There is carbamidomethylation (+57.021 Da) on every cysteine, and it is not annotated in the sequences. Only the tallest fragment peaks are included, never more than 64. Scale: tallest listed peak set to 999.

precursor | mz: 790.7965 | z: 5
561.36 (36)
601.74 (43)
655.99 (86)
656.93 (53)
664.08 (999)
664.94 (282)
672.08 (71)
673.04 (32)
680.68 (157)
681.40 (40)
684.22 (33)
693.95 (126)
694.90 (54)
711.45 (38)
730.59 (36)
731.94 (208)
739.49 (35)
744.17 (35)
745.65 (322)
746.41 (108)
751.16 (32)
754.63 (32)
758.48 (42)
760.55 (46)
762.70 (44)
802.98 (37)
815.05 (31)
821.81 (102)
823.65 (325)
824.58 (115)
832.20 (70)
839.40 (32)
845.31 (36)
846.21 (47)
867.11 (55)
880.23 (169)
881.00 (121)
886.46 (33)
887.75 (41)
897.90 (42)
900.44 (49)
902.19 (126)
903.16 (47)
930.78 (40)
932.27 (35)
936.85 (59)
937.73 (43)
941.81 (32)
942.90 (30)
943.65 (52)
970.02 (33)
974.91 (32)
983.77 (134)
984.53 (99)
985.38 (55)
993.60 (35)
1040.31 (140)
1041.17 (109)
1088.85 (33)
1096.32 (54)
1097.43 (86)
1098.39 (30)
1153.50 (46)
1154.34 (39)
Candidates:
* DPYGKPVDMWACGVILYILLVGYPPFWDEDQHR: 75%
* something else: 25%
Measured neutral mass: 3948.946 Da
Peaks accounted for: 561.36 b5, 664.08 y10^2+, 684.22 y5, 745.65 y11^2+, 823.65 y13^2+, 880.23 y14^2+, 902.19 b16^2+, 983.77 b17^2+, 1040.31 b18^2+

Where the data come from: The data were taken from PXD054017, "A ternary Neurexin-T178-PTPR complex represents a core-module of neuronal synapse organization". Species in the dataset: Mus musculus and Rattus norvegicus. Experimental condition: material: brain membrane fraction; treatment: control IgG affinity purification; method: Orbitrap Elite, CID top10. Peptides were produced with trypsin as the protease. The data were collected using CID fragmentation. Fragment tolerance: 0.5 m/z.